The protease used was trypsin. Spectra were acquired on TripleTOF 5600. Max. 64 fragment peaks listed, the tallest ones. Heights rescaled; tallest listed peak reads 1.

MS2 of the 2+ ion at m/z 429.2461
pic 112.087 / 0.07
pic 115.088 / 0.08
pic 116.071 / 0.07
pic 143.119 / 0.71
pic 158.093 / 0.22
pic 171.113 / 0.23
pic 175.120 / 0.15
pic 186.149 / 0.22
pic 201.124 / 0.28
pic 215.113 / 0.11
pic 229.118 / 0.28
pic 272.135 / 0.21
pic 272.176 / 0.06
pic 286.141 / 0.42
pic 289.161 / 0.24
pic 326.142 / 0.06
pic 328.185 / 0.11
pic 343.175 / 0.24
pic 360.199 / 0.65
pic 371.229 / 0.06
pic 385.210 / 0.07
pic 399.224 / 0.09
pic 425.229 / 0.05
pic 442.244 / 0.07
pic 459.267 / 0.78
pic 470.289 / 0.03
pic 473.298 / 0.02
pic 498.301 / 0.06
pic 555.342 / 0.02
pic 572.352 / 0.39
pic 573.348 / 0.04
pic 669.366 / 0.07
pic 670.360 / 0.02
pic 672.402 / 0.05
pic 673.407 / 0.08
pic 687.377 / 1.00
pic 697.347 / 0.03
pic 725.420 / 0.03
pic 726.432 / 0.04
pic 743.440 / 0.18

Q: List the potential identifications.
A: GIDLVAGGR (secure)

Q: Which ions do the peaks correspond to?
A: imm. R-NH3 at 112.087 | a2 at 143.119 | y1-NH3 at 158.093 | b2 at 171.113 | y1 at 175.120 | int(ID-CO) at 201.124 | y2-NH3 at 215.113 | int(ID) at 229.118 | y3-NH3 at 272.135 | b3 at 286.141 | y3 at 289.161 | int(DLV) at 328.185 | y4-NH3 at 343.175 | y4 at 360.199 | a4 at 371.229 | b4 at 399.224 | y5-NH3 at 442.244 | y5 at 459.267 | y6 at 572.352 | y7-H2O at 669.366 | y7-NH3 at 670.360 | y7 at 687.377

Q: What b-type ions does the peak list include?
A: b2, b3 and b4.

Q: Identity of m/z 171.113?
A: m/z 171.113 corresponds to b2, i.e. the first 2 residues (GI), charge 1+.